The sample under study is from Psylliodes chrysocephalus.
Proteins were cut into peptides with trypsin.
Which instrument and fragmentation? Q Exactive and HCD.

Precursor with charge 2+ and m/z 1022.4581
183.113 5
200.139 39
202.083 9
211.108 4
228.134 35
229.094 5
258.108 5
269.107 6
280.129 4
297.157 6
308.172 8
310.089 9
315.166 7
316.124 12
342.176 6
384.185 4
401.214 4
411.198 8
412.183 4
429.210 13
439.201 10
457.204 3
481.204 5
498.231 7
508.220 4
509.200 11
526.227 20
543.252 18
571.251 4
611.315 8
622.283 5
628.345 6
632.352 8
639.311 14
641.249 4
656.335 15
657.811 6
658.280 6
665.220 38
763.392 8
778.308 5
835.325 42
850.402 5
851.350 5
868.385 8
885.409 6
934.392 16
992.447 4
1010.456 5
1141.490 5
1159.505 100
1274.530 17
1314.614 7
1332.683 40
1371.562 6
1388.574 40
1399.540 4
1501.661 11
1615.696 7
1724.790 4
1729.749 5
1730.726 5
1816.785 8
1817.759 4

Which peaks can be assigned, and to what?
310.089: y2 +C[+57.0215]M, 665.220: y5 +HMS, 778.308: y6 +I, 835.325: y7 +G, 934.392: y8 +V, 1159.505: y10 +PQ, 1274.530: y11 +D, 1388.574: y12 +N, 1501.661: y13 +I, 1615.696: y14 +N, 1729.749: y15 +N, 1816.785: y16 +S, 228.134: b2 +NL, 315.166: b3 +S, 429.210: b4 +N, 543.252: b5 +N, 656.335: b6 +I, 885.409: b8 +ND, 1141.490: y10-H2O, 571.251: y10-H2O^2, 211.108: b2-NH3, 297.157: b3-H2O, 411.198: b4-H2O, 412.183: b4-NH3, 526.227: b5-NH3, 639.311: b6-NH3, 868.385: b8-NH3, 200.139: a2, 401.214: a4, 628.345: a6, 202.083: internal-SN, 229.094: internal-NN, 269.107: internal-HM, 308.172: internal-GIH, 316.124: internal-SNN, 342.176: internal-NNI, 457.204: internal-NIND, 632.352: internal-PQVGIH

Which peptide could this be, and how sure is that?
NLSNNINDPQVGIHMSC[+57.0215]M
Match confidence: high
Competing matches: none

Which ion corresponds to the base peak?
mz=1159.505; ion=y10; description=the last 10 residues (PQVGIHMSCM), charge 1+

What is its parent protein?
Uncharacterized protein (PSYICH_LOCUS75, A0A9P0G6J4), residues 48 to 65.

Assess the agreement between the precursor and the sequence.
Taking 1022.4559 as the calculated m/z, the error equals +2.2 ppm.

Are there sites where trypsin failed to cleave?
No site was missed.